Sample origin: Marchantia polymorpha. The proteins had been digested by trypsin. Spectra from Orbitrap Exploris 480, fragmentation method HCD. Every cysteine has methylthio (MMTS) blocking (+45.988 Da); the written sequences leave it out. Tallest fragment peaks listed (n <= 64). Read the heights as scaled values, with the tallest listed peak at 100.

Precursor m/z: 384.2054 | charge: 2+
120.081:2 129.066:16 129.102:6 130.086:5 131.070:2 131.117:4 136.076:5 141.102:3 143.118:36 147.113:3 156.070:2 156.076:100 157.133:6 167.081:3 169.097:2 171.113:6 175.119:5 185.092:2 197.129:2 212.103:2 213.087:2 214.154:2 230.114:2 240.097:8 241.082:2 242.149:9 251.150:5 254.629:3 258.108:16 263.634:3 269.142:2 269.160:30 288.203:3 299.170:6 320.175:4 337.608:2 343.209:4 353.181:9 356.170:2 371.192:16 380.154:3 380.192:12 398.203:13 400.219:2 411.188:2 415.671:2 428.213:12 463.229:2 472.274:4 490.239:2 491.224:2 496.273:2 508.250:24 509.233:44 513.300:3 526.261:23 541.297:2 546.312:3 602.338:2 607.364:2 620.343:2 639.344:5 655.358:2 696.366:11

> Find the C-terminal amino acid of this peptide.
Histidine, H.

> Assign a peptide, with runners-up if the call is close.
AGIQEIH 0.99

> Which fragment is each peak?
129.066 = b2+, 143.118 = int GI-CO, 156.076 = y1+, 171.113 = int GI, 214.154 = a3+, 230.114 = int QE-CO, 240.097 = int QE-H2O, 242.149 = b3+, 251.150 = y2-H2O+, 254.629 = y4-H2O++, 258.108 = int QE, 263.634 = y4++, 269.160 = y2+, 299.170 = int GIQ, 320.175 = y5++, 353.181 = b4-NH3+, 371.192 = int IQE, 380.192 = y3-H2O+, 398.203 = y3+, 428.213 = int GIQE, 508.250 = y4-H2O+, 509.233 = y4-NH3+, 526.261 = y4+, 639.344 = y5+, 696.366 = y6+

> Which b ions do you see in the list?
b2 and b3.

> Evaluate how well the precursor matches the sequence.
The theoretical m/z is 384.2060, which gives an error of -1.4 ppm.

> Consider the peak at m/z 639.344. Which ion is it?
The annotation at m/z 639.344 is y5+, which stands for the last 5 residues (IQEIH), charge 1+.